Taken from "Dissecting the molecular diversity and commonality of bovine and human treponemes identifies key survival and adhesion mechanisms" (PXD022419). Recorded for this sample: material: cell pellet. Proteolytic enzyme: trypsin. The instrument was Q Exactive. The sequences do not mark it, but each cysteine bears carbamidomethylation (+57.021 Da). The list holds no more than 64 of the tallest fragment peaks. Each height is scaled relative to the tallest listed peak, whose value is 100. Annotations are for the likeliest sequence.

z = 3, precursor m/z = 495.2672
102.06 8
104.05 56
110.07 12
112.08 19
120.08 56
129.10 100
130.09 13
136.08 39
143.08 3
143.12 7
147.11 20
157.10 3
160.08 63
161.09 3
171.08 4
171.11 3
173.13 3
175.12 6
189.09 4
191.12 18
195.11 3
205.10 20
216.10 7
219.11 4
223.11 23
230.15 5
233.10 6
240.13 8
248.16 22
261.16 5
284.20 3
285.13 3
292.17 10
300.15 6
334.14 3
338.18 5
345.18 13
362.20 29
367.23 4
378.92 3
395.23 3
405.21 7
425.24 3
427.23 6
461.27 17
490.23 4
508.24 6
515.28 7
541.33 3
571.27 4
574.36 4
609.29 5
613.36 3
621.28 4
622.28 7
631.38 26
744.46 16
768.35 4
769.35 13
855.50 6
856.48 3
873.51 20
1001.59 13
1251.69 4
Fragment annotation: {"y1 +K": 147.11, "y2 +T": 248.16, "y3 +N": 362.20, "y4 +V": 461.27, "y5 +L": 574.36, "y6 +G": 631.38, "y7 +L": 744.46, "y8 +E": 873.51, "y9 +K": 1001.59, "y11 +SY": 1251.69, "b2 +MT": 233.10, "y1-18": 129.10, "y1-17": 130.09, "y2-18": 230.15, "y3-17": 345.18, "y6-18": 613.36, "y8-18": 855.50, "y8-17": 856.48, "a2": 205.10, "LG-28 internal": 143.12, "TS-28 internal": 161.09, "TS-18 internal": 171.08, "LG internal": 171.11, "TS internal": 189.09, "NT internal": 216.10, "LGL internal": 284.20, "YK internal": 292.17, "ELG internal": 300.15, "SYKE internal": 508.24, "Imm-E": 102.06, "Imm-M": 104.05, "Imm-Y": 136.08}
Top candidate: MTSYKELGLVNTK
P(correct): 0.99
Also possible: n/a
Precursor mass error: +3.1 ppm
Backbone bonds with an ion: 10 of 12